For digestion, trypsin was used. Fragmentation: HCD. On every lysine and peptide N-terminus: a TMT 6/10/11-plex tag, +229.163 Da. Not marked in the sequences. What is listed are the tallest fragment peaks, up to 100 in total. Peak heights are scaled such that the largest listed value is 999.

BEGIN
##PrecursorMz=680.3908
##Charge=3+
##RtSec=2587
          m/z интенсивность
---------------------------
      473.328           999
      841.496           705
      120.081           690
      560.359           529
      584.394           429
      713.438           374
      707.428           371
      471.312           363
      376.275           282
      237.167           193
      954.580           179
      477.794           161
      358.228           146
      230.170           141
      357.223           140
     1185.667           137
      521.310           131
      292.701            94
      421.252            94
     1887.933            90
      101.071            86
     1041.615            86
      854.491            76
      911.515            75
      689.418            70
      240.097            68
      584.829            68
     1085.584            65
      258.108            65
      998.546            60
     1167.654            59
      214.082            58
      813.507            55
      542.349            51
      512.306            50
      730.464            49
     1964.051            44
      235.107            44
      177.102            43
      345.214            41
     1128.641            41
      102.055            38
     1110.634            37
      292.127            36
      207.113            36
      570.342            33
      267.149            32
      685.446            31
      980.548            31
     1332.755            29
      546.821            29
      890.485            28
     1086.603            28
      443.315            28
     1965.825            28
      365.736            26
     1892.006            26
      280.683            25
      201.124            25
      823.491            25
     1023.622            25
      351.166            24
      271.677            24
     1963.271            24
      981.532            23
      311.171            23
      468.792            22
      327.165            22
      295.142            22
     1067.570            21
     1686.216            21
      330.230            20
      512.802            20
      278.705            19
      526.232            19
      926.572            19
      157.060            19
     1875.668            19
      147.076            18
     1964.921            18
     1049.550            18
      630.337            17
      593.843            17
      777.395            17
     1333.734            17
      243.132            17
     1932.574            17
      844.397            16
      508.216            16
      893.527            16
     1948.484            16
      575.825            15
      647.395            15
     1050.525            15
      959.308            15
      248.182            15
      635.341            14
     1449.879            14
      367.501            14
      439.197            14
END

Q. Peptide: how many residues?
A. Number of residues: 14.

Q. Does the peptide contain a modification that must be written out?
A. None to report.

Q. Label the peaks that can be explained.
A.
mz,ion
101.071,imm(Q)
102.055,imm(E)
120.081,imm(F)
201.124,int(LS)
207.113,int(FS-CO)
230.170,cleaved tag
235.107,int(FS)
237.167,y2^2
240.097,int(EQ-H2O)
243.132,int(IE)
258.108,int(EQ)
267.149,int(FF-CO)
271.677,y3-H2O^2
280.683,y3^2
292.127,int(SGF)
295.142,int(FF)
330.230,a1
345.214,y4-H2O^2
358.228,b1
376.275,y1
439.197,int(SGFF)
443.315,a2
471.312,b2
473.328,y2
542.349,y3-H2O
560.359,y3
584.394,b3
685.446,a4
689.418,y4-H2O
707.428,y4
713.438,b4
823.491,b5-H2O
841.496,b5
854.491,y5
911.515,y6
954.580,b6
998.546,y7
1041.615,b7
1067.570,y8-H2O
1085.584,y8
1110.634,b8-H2O
1128.641,b8
1167.654,b9-H2O
1185.667,b9

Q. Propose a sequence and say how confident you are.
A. QIIEQLSSGFFSPK
Conf.: 90%

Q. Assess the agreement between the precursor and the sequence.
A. The calculated m/z is 680.3908, so the error is 0.0 ppm.

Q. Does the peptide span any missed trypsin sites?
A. Zero missed sites.